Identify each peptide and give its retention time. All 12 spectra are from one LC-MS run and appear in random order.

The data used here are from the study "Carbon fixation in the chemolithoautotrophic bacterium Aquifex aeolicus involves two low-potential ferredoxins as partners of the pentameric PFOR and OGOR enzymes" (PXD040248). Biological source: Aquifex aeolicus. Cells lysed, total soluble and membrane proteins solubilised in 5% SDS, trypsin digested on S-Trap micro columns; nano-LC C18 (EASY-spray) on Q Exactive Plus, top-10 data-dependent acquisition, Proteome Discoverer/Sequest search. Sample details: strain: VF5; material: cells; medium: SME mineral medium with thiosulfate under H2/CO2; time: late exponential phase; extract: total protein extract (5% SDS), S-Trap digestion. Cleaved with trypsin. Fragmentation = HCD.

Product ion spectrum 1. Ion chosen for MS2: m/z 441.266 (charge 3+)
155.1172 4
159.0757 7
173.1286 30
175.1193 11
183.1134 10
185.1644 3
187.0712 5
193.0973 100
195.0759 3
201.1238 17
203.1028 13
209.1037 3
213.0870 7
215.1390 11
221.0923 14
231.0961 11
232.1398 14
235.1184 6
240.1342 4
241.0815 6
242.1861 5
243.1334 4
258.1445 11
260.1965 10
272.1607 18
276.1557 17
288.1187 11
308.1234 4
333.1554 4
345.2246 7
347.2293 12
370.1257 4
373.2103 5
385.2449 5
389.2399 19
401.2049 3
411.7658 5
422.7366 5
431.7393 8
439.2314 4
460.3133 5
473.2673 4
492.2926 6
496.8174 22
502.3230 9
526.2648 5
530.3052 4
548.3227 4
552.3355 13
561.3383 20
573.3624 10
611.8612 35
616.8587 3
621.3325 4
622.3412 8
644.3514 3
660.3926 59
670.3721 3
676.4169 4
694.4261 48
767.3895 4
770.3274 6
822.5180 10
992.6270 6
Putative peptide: VTEGLKPHISIK
Confidence in the match: 0.99
Identified fragments:
a(2): 173.1286
b(2)-H2O: 183.1134
b(2): 201.1238
y(2)-H2O: 242.1861
y(2): 260.1965
int. TEG: 288.1187
y(3): 347.2293
int. TEGL: 401.2049
y(7)^2+: 411.7658
b(8)-H2O^2+: 422.7366
b(8)^2+: 431.7393
y(4): 460.3133
y(9)^2+: 496.8174
int. PHISI: 548.3227
y(10)-H2O^2+: 552.3355
y(10)^2+: 561.3383
y(11)^2+: 611.8612
y(6)-H2O: 676.4169
y(6): 694.4261
y(7): 822.5180
y(9): 992.6270
Elution time: 56.0 minutes

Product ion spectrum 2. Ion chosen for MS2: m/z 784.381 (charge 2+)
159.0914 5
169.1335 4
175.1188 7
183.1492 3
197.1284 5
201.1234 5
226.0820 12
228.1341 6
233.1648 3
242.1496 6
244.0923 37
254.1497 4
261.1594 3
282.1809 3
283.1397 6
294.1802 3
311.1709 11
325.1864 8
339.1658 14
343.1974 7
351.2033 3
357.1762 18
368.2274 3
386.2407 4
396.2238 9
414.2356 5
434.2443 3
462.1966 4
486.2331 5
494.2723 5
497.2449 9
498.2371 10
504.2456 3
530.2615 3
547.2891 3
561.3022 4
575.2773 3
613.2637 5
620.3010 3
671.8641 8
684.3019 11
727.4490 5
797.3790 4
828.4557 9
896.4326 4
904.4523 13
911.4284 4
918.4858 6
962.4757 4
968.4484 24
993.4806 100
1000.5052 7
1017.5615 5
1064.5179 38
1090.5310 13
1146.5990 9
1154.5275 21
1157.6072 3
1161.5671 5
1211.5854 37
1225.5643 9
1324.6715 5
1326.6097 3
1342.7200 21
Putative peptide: ENIFAPIC[Carbamidomethyl]EGVYR
Confidence in the match: 0.99
Identified fragments:
y(1): 175.1188
b(2)-H2O: 226.0820
int. NI: 228.1341
int. IF-CO: 233.1648
b(2): 244.0923
int. IF: 261.1594
int. API: 282.1809
b(3)-H2O: 339.1658
b(3): 357.1762
b(4)-H2O: 486.2331
y(4): 494.2723
y(8)^2+: 497.2449
b(4): 504.2456
a(5): 547.2891
b(5): 575.2773
y(7): 896.4326
y(8): 993.4806
y(9): 1064.5179
y(10): 1211.5854
y(11): 1324.6715
Elution time: 127.9 minutes

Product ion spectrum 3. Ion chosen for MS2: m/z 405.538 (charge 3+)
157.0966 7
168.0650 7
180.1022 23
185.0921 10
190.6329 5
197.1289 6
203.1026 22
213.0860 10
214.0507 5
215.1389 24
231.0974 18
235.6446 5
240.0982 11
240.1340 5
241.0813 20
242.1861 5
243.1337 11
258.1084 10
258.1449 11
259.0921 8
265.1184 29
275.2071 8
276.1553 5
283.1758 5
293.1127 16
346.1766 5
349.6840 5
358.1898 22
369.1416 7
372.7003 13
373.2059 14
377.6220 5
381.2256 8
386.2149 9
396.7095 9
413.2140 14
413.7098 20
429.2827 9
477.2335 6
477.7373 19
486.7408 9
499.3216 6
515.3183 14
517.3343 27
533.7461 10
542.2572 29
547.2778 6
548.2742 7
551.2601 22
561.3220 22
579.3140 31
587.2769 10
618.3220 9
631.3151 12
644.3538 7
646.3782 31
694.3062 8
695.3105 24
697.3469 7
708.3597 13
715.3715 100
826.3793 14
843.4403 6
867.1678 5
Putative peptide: IEEQPGREEK
Confidence in the match: 0.99
Identified fragments:
y(3)^2+: 203.1026
a(2): 215.1389
b(2): 243.1337
y(2)-H2O: 258.1449
y(2): 276.1553
y(6)^2+: 358.1898
y(7)-H2O^2+: 413.2140
y(7)-NH3^2+: 413.7098
y(8)-H2O^2+: 477.7373
y(8)^2+: 486.7408
y(9)-H2O^2+: 542.2572
y(9)^2+: 551.2601
y(5): 618.3220
y(6): 715.3715
Elution time: 14.7 minutes

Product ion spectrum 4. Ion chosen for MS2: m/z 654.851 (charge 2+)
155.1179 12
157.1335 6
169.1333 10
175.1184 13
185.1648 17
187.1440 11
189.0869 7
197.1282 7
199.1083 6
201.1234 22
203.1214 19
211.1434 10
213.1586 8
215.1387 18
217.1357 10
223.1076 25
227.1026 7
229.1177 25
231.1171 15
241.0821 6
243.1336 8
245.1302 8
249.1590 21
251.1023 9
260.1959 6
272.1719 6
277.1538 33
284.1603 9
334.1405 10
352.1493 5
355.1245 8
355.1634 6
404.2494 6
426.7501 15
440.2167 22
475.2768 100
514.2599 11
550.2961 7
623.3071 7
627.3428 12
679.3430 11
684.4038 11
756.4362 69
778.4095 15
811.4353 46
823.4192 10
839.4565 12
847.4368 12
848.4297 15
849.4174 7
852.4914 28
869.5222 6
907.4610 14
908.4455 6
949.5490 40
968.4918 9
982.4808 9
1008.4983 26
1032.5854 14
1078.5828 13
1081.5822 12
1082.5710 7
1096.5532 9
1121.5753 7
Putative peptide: VMEPPAGELLPR
Confidence in the match: 0.99
Identified fragments:
y(1): 175.1184
a(2): 203.1214
b(2): 231.1171
y(2): 272.1719
int. PAGE: 355.1634
y(8)^2+: 426.7501
y(9)^2+: 475.2768
y(6): 684.4038
y(8): 852.4914
y(9): 949.5490
y(10): 1078.5828
Probable second peptide in the scan: STLTEVEFEVR/2 at m/z 655.33, with b(2) 189.0869, y(4) 550.2961, y(5) 679.3430, y(6) 778.4095, y(8) 1008.4983
Elution time: 106.6 minutes

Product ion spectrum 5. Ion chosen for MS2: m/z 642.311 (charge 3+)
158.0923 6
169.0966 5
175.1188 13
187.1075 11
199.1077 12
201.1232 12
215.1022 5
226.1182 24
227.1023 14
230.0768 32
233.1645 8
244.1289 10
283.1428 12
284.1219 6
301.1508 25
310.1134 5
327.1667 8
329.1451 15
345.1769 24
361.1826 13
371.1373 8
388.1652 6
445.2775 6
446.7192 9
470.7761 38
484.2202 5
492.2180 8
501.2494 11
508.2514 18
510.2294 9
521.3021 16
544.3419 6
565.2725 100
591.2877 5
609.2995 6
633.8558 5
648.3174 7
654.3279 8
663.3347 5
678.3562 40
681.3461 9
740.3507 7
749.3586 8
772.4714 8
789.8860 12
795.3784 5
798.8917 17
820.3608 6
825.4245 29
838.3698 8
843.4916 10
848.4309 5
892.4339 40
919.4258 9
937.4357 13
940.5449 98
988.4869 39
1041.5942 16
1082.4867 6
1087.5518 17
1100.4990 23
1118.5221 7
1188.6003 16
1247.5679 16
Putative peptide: GGDVVGDHTVYFLGFGER
Confidence in the match: 0.99
Identified fragments:
y(1)-NH3: 158.0923
y(1): 175.1188
int. DV-CO: 187.1075
int. TV: 201.1232
int. DV: 215.1022
b(3): 230.0768
y(5)^2+: 283.1428
a(4): 301.1508
int. GDH: 310.1134
b(4): 329.1451
y(3): 361.1826
y(4): 508.2514
y(5): 565.2725
y(11)-H2O^2+: 654.3279
y(11)^2+: 663.3347
y(6): 678.3562
y(13)-H2O^2+: 740.3507
y(13)^2+: 749.3586
y(14)-H2O^2+: 789.8860
y(14)^2+: 798.8917
b(9)-H2O: 820.3608
y(7): 825.4245
b(9): 838.3698
y(15)^2+: 848.4309
b(10)-H2O: 919.4258
b(10): 937.4357
y(8): 988.4869
b(11)-H2O: 1082.4867
y(9): 1087.5518
b(11): 1100.4990
y(10): 1188.6003
b(12): 1247.5679
Elution time: 128.5 minutes

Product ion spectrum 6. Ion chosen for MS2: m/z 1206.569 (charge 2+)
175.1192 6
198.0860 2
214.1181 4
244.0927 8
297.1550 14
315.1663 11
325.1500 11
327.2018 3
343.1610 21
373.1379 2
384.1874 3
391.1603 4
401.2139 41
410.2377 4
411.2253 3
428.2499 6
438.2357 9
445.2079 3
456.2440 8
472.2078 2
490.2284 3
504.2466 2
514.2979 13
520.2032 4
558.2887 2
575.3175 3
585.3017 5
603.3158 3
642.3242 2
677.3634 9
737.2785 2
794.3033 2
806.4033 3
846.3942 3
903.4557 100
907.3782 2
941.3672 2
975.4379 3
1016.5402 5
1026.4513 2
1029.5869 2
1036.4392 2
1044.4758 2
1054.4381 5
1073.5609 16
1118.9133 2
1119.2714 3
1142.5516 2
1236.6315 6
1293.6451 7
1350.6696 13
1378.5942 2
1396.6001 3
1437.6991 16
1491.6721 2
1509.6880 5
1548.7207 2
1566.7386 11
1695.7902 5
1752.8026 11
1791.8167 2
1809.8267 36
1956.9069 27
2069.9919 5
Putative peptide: EGGVIFGGEESGGYGIPEYLPER
Confidence in the match: 0.99
Identified fragments:
y(1): 175.1192
int. GGV: 214.1181
b(3): 244.0927
a(4): 315.1663
b(4)-H2O: 325.1500
int. GGVI: 327.2018
b(4): 343.1610
int. GGEE: 373.1379
y(3)-NH3: 384.1874
int. FGGE: 391.1603
y(3): 401.2139
a(5): 428.2499
b(5)-H2O: 438.2357
b(5): 456.2440
y(4): 514.2979
a(6): 575.3175
b(6)-H2O: 585.3017
b(6): 603.3158
b(7)-H2O: 642.3242
y(5): 677.3634
y(6): 806.4033
b(9): 846.3942
y(7): 903.4557
b(10): 975.4379
y(8): 1016.5402
y(9): 1073.5609
y(10): 1236.6315
y(11): 1293.6451
y(12): 1350.6696
b(15)-H2O: 1378.5942
b(15): 1396.6001
y(13): 1437.6991
b(16)-H2O: 1491.6721
b(16): 1509.6880
y(14)-H2O: 1548.7207
y(14): 1566.7386
y(15): 1695.7902
y(16): 1752.8026
y(17)-H2O: 1791.8167
y(17): 1809.8267
y(18): 1956.9069
y(19): 2069.9919
Elution time: 134.7 minutes

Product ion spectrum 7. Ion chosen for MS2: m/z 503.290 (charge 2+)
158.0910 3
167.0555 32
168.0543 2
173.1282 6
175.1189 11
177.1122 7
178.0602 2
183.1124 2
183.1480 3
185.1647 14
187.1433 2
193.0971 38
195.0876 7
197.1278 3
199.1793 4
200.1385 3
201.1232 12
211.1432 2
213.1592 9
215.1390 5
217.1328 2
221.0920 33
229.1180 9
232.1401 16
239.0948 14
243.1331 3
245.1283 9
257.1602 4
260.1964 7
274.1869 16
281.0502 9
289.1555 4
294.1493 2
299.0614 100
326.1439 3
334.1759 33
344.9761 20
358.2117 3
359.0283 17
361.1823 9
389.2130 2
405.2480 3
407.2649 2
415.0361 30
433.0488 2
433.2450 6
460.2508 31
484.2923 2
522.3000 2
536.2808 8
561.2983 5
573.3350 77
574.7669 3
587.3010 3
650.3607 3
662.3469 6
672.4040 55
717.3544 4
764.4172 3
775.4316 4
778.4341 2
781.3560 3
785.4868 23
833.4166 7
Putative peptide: GYLVLVEGR
Confidence in the match: 0.99
Identified fragments:
y(1)-NH3: 158.0910
y(1): 175.1189
int. LV-CO: 185.1647
a(2): 193.0971
int. VE-CO: 201.1232
int. LV: 213.1592
b(2): 221.0920
int. VE: 229.1180
y(2): 232.1401
b(3): 334.1759
y(3): 361.1823
a(4): 405.2480
b(4): 433.2450
y(4): 460.2508
y(5): 573.3350
y(6): 672.4040
y(7): 785.4868
Elution time: 99.5 minutes

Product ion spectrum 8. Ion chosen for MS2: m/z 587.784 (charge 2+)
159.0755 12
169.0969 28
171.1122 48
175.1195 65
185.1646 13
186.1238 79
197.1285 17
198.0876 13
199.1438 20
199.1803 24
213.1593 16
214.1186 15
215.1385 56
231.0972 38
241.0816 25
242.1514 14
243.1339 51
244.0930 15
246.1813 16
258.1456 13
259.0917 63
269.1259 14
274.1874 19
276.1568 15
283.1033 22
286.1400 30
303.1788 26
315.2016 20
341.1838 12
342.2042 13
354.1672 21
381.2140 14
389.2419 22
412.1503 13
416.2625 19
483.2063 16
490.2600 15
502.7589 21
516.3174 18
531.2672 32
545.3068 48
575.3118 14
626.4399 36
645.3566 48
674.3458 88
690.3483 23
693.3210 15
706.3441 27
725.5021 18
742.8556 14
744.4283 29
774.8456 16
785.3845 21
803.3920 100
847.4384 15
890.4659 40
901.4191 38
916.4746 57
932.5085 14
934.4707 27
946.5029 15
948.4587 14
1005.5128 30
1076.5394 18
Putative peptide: EELEEEIQR
Confidence in the match: 0.99
Identified fragments:
y(1): 175.1195
a(2): 231.0972
b(2)-H2O: 241.0816
b(2): 259.0917
y(2): 303.1788
b(3)-H2O: 354.1672
y(3): 416.2625
b(4)-H2O: 483.2063
y(4): 545.3068
y(5): 674.3458
y(6)-H2O: 785.3845
y(6): 803.3920
y(7): 916.4746
Elution time: 65.1 minutes

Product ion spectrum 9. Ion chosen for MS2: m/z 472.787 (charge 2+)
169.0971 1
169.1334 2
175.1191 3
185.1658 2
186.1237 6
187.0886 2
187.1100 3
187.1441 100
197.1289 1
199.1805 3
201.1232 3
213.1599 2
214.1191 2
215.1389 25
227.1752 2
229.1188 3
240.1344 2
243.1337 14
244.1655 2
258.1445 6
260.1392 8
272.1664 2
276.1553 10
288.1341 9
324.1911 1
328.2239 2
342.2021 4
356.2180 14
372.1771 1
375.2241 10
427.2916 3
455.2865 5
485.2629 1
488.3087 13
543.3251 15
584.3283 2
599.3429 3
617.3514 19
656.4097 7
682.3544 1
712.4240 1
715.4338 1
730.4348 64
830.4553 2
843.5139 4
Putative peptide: TLLELVEK
Confidence in the match: 0.99
Identified fragments:
int. LV-CO: 185.1658
a(2): 187.1441
b(2)-H2O: 197.1289
int. LL-CO: 199.1805
int. VE-CO: 201.1232
int. LV: 213.1599
b(2): 215.1389
int. LL: 227.1752
int. VE: 229.1188
int. LE: 243.1337
y(2)-H2O: 258.1445
y(2): 276.1553
int. ELV-H2O: 324.1911
b(3): 328.2239
int. ELV: 342.2021
int. LLE: 356.2180
y(3): 375.2241
int. LELV: 455.2865
y(4): 488.3087
y(5)-H2O: 599.3429
y(5): 617.3514
y(6)-H2O: 712.4240
y(6): 730.4348
y(7): 843.5139
Elution time: 107.3 minutes

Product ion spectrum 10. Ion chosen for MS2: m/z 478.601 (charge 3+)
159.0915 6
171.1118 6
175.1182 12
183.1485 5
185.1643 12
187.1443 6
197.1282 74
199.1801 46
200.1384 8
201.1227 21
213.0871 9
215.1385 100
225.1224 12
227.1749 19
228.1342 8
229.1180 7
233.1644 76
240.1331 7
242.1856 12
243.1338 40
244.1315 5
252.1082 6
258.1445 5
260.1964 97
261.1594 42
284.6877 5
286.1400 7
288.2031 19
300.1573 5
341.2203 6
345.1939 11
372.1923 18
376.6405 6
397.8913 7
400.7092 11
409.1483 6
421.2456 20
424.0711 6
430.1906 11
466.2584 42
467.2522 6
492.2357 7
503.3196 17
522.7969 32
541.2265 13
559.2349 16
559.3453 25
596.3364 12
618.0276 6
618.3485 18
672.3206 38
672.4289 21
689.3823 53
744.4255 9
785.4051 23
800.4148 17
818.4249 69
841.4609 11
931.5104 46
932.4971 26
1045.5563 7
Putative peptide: ELFLLEADKDLK
Confidence in the match: 0.99
Identified fragments:
int. LL-CO: 199.1801
int. DL-CO: 201.1227
a(2): 215.1385
b(2)-H2O: 225.1224
int. LL: 227.1749
int. DL: 229.1180
int. LF-CO: 233.1644
y(2)-H2O: 242.1856
b(2): 243.1338
y(2): 260.1964
int. LF: 261.1594
y(6)^2+: 345.1939
b(3)-H2O: 372.1923
y(10)^3+: 397.8913
y(7)-H2O^2+: 400.7092
int. ADKD: 430.1906
y(8)^2+: 466.2584
y(4): 503.3196
y(9)^2+: 522.7969
y(10)^2+: 596.3364
y(5): 618.3485
y(6): 689.3823
y(7)-H2O: 800.4148
y(7): 818.4249
y(8): 931.5104
Elution time: 125.9 minutes

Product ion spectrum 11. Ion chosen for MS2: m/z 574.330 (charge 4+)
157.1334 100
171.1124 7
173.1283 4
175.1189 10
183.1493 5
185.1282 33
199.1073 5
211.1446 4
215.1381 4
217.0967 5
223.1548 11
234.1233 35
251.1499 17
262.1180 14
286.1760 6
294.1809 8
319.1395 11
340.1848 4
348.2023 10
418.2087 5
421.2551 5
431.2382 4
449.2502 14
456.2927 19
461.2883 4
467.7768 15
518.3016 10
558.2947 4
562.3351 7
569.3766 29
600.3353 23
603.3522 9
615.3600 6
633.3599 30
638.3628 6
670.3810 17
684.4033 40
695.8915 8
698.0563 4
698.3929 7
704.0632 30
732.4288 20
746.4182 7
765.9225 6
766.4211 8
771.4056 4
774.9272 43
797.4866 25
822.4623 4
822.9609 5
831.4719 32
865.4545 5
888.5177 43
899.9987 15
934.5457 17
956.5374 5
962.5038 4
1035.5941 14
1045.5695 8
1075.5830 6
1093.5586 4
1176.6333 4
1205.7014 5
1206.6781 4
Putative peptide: AITPLHIGTGQGLTHIDLPIAR
Confidence in the match: 0.99
Identified fragments:
a(2): 157.1334
int. IG: 171.1124
y(1): 175.1189
int. PL-CO: 183.1493
b(2): 185.1282
int. TP: 199.1073
int. PL: 211.1446
int. IT: 215.1381
int. LH-CO: 223.1548
int. LH: 251.1499
b(3): 286.1760
int. PLH: 348.2023
int. LHIG: 421.2551
int. TPLH: 449.2502
y(4): 456.2927
int. PLHI: 461.2883
y(8)^2+: 467.7768
y(9)^2+: 518.3016
y(5): 569.3766
y(17)^3+: 600.3353
y(11)^2+: 603.3522
b(6)-H2O: 615.3600
y(19)^3+: 670.3810
y(6): 684.4033
y(13)^2+: 695.8915
y(20)^3+: 704.0632
y(14)^2+: 746.4182
y(15)-H2O^2+: 765.9225
y(15)-NH3^2+: 766.4211
y(15)^2+: 774.9272
y(7): 797.4866
y(16)-H2O^2+: 822.4623
y(16)-NH3^2+: 822.9609
y(16)^2+: 831.4719
y(17)^2+: 899.9987
y(8): 934.5457
y(18)^2+: 956.5374
y(9): 1035.5941
y(11): 1205.7014
Elution time: 127.9 minutes

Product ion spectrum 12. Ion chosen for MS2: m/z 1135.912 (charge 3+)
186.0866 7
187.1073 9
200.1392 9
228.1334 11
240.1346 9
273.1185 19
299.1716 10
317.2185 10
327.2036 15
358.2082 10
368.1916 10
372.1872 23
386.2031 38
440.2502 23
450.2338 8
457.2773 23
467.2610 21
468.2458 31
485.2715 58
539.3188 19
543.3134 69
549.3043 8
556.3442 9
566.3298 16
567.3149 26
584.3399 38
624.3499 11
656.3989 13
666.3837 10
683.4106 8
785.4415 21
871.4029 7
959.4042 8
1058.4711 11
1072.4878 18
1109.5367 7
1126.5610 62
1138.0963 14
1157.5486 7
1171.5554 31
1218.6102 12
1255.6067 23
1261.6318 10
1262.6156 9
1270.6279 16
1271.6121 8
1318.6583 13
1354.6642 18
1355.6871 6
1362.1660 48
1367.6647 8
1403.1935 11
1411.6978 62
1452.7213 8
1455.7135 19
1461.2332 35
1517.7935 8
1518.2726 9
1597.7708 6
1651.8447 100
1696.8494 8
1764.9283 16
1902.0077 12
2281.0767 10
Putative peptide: VSANLVVSNSC[Carbamidomethyl]PLYHLPVTVEPEDELPEGLK
Confidence in the match: 0.99
Identified fragments:
int. AN: 186.0866
b(2): 187.1073
int. NL-CO: 200.1392
int. NL: 228.1334
b(3)-H2O: 240.1346
int. SAN: 273.1185
int. ANL: 299.1716
y(3): 317.2185
int. NLV: 327.2036
b(4): 372.1872
int. SANL: 386.2031
a(5): 457.2773
b(5)-H2O: 467.2610
b(5)-NH3: 468.2458
b(5): 485.2715
y(5): 543.3134
a(6): 556.3442
b(6)-H2O: 566.3298
b(6)-NH3: 567.3149
b(6): 584.3399
int. PLYHL: 624.3499
y(6): 656.3989
b(7)-NH3: 666.3837
b(7): 683.4106
y(7): 785.4415
y(10)-NH3: 1109.5367
y(10): 1126.5610
y(20)^2+: 1138.0963
y(11): 1255.6067
y(22)^2+: 1261.6318
y(23)^2+: 1318.6583
y(12): 1354.6642
y(24)^2+: 1362.1660
y(25)-NH3^2+: 1403.1935
y(25)^2+: 1411.6978
y(26)-NH3^2+: 1452.7213
y(13): 1455.7135
y(26)^2+: 1461.2332
y(15): 1651.8447
y(16): 1764.9283
Elution time: 135.5 minutes